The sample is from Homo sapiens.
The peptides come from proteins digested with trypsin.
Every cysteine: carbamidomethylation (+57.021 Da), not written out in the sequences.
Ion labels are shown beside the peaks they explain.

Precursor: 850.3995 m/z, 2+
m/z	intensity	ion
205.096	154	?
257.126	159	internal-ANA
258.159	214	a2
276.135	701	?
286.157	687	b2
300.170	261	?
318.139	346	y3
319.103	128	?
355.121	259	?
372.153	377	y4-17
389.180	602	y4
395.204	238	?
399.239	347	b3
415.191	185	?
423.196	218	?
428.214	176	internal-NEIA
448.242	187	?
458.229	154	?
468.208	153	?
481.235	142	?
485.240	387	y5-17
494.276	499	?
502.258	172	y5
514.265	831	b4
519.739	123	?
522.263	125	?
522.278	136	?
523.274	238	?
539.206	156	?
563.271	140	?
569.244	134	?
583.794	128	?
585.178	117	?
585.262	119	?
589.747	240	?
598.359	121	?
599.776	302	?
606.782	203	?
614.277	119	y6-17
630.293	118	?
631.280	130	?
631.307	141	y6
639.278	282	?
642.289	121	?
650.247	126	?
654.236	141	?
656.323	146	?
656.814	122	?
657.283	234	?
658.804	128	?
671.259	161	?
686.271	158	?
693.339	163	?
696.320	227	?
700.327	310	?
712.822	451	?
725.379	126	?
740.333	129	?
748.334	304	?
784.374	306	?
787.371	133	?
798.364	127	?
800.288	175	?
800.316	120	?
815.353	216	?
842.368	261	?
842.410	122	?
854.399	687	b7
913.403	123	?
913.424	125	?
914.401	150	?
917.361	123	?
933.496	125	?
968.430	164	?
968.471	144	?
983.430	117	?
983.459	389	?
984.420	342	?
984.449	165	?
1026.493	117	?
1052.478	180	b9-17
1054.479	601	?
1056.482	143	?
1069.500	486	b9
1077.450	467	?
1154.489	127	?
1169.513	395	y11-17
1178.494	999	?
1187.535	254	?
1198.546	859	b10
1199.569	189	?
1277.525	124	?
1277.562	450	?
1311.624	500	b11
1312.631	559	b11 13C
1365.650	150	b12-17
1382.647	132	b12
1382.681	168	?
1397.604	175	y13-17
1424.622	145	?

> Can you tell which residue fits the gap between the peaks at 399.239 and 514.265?
Subtraction gives 115.026, which matches the residue mass of aspartate (D) (115.027).

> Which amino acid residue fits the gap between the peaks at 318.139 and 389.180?
It works out to 71.041, which fits alanine (A) (residue mass 71.037).

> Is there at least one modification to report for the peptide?
The answer is no.

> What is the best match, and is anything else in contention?
  VWLDPNETNEIANAN | very high, 99%

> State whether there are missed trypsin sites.
No missed sites.

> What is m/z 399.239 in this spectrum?
m/z 399.239 is due to b3, that is, the first 3 residues (VWL), charge 1+.

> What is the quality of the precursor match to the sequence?
With a calculated m/z of 850.3997, the error comes to -0.3 ppm.

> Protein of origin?
Large ribosomal subunit protein eL19 (RPL19, P84098), residues 22 to 36.